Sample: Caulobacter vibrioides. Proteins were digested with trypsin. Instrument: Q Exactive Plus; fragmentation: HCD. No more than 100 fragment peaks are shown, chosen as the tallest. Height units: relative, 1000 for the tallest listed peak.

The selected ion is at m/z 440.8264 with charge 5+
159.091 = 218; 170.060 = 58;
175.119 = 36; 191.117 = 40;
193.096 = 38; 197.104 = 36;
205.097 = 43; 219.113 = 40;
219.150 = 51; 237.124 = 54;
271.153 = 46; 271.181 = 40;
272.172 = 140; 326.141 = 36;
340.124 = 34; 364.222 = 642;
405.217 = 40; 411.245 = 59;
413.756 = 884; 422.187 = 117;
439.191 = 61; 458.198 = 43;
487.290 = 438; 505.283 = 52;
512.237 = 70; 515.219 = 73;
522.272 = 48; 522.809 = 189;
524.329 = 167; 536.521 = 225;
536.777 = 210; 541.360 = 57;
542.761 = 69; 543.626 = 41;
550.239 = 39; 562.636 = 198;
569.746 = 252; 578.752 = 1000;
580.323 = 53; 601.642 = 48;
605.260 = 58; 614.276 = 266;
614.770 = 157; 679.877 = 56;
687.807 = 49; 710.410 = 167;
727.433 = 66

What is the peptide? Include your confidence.
GGREDGDRPTDAFVWIRPR
Reliability: near certain

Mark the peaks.
159.091 = W immonium; 175.119 = y1; 191.117 = internal-AF-CO; 219.113 = internal-AF; 271.153 = b3; 271.181 = y4++; 272.172 = y2; 364.222 = y5++; 411.245 = y3-NH3; 413.756 = y6++; 422.187 = b8++; 458.198 = internal-GRED; 487.290 = y7++; 505.283 = y12+++; 512.237 = b10-H2O++; 515.219 = b5; 522.809 = y8++; 524.329 = y4-NH3; 541.360 = y4; 543.626 = y13+++; 562.636 = y14+++; 569.746 = b11-H2O++; 578.752 = b11++; 580.323 = y9++; 605.260 = b12-H2O++; 614.276 = b12++; 687.807 = b13++; 710.410 = y5-NH3; 727.433 = y5

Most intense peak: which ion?
The ion at m/z 578.752 is b11++, corresponding to the first 11 residues (GGREDGDRPTD), charge 2+.

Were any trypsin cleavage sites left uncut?
Total missed: 1 (after R3).

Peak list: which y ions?
y1, y2, y4, y5, y6, y7, y8, y9, y12, y13 and y14.